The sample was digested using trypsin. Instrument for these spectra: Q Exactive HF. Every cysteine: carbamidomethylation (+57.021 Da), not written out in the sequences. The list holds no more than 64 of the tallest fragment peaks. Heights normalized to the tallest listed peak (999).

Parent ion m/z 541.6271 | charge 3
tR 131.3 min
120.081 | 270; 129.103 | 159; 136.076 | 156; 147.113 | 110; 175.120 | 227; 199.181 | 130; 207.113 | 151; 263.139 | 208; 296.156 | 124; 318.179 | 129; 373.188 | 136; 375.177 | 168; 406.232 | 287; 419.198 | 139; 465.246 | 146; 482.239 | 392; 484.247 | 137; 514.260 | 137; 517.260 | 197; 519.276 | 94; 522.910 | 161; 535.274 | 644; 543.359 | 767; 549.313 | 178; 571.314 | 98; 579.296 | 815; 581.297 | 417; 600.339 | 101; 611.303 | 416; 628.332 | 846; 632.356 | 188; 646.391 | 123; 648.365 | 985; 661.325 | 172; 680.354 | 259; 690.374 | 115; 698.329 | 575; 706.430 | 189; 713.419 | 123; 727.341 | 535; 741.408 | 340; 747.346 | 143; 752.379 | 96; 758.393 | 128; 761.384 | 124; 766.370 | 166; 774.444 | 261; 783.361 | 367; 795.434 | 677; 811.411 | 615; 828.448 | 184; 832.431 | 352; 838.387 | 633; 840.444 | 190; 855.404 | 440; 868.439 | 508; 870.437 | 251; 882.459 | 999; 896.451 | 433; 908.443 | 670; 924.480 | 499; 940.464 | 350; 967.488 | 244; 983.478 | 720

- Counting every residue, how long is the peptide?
  The peptide has 15 residues.

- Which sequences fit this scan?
  KAEELGISFIETSAK [high]

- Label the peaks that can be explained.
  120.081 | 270 [immonium F]; 129.103 | 159 [y1-H2O]; 136.076 | 156 [none]; 147.113 | 110 [y1]; 175.120 | 227 [none]; 199.181 | 130 [none]; 207.113 | 151 [none]; 263.139 | 208 [none]; 296.156 | 124 [none]; 318.179 | 129 [none]; 373.188 | 136 [none]; 375.177 | 168 [none]; 406.232 | 287 [y4]; 419.198 | 139 [none]; 465.246 | 146 [none]; 482.239 | 392 [none]; 484.247 | 137 [none]; 514.260 | 137 [none]; 517.260 | 197 [y5-H2O]; 519.276 | 94 [none]; 522.910 | 161 [none]; 535.274 | 644 [y5]; 543.359 | 767 [none]; 549.313 | 178 [none]; 571.314 | 98 [b5]; 579.296 | 815 [none]; 581.297 | 417 [none]; 600.339 | 101 [a6]; 611.303 | 416 [b6-NH3]; 628.332 | 846 [b6]; 632.356 | 188 [none]; 646.391 | 123 [none]; 648.365 | 985 [y6]; 661.325 | 172 [none]; 680.354 | 259 [none]; 690.374 | 115 [none]; 698.329 | 575 [none]; 706.430 | 189 [none]; 713.419 | 123 [a7]; 727.341 | 535 [none]; 741.408 | 340 [b7]; 747.346 | 143 [none]; 752.379 | 96 [none]; 758.393 | 128 [none]; 761.384 | 124 [none]; 766.370 | 166 [none]; 774.444 | 261 [none]; 783.361 | 367 [none]; 795.434 | 677 [y7]; 811.411 | 615 [none]; 828.448 | 184 [b8]; 832.431 | 352 [none]; 838.387 | 633 [none]; 840.444 | 190 [none]; 855.404 | 440 [none]; 868.439 | 508 [none]; 870.437 | 251 [none]; 882.459 | 999 [y8]; 896.451 | 433 [none]; 908.443 | 670 [none]; 924.480 | 499 [none]; 940.464 | 350 [none]; 967.488 | 244 [none]; 983.478 | 720 [none]
Likely also present: LLQDFFNGK/2 at m/z 541.29, with y3 at 318.179, y4 at 465.246, y6 at 727.341, y7 at 855.404